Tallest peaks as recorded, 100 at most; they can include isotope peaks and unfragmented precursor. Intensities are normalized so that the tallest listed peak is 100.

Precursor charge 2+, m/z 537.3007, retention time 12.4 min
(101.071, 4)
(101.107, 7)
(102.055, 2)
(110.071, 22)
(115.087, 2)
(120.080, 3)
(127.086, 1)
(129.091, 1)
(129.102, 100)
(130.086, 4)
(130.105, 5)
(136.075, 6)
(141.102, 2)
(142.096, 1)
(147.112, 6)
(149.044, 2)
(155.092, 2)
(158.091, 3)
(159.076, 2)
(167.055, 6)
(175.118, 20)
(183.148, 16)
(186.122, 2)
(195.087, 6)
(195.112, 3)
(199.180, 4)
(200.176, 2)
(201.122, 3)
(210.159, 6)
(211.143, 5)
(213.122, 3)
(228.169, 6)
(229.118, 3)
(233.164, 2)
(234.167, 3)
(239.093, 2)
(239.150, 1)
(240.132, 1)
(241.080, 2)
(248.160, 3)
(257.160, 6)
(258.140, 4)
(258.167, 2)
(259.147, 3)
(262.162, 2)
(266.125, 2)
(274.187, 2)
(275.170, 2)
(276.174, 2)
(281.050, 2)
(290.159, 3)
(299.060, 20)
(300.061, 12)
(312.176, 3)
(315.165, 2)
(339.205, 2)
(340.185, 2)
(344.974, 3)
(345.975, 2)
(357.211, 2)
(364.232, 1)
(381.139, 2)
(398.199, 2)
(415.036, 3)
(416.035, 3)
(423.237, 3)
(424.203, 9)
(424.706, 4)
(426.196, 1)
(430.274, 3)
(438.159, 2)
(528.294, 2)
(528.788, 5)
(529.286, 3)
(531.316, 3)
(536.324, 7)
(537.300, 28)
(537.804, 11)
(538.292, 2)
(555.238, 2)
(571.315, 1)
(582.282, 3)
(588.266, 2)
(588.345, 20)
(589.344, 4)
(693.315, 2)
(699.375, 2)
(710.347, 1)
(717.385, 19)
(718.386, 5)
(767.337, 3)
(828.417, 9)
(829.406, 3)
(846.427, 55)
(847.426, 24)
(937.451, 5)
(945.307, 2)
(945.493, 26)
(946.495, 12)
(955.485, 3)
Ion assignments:
  175.118 y1+ +R
  274.187 y2+ +V
  430.274 y4+ +GV
  531.316 y5+ +T
  588.345 y6+ +G
  717.385 y7+ +E
  846.427 y8+ +E
  945.493 y9+ +V
  228.169 b2+ +KV
  357.211 b3+ +E
  158.091 y1-NH3+
  257.160 y2-NH3+
  571.315 y6-NH3+
  699.375 y7-H2O+
  828.417 y8-H2O+
  829.406 y8-NH3+
  210.159 b2-H2O+
  211.143 b2-NH3+
  339.205 b3-H2O+
  340.185 b3-NH3+
  101.107 a1+
  200.176 a2+
  528.294 p-H2O++
  528.788 p-NH3++
  537.300 p++
  315.165 GTGV internal
  102.055 immonium E
  529.286 p-NH3++ 13C
  537.804 p++ 13C
  589.344 y6+ 13C
  718.386 y7+ 13C
  847.426 y8+ 13C
  946.495 y9+ 13C
Interpretation: KVEEGTGVVR, 0.99
Modifications: none | Elemental formula: C45H80N14O16 | Matched intensity: 47% | Bonds covered: 8 of 9 | Neutral mass: 1072.587 Da | Residues the ladder does not order: G7-V8

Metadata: Protease for the digest: trypsin. These are HCD spectra acquired on Q Exactive.